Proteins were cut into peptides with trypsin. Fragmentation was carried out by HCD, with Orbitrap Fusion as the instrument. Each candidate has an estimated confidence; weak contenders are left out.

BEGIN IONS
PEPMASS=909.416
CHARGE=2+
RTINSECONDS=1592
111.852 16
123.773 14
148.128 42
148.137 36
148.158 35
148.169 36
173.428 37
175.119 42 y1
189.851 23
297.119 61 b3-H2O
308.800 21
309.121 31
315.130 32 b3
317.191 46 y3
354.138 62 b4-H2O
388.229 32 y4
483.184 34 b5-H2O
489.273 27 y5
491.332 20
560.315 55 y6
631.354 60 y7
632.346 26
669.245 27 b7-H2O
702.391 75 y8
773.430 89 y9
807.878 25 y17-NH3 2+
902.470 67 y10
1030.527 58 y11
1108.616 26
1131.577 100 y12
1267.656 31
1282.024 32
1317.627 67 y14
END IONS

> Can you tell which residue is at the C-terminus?
R (arginine).

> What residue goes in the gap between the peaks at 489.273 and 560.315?
The match is alanine (A): gap 71.042, residue mass 71.037.

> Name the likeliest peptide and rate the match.
EGQGEGETQEAAAATAAAR (prob. 99%)

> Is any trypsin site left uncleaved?
No missed sites.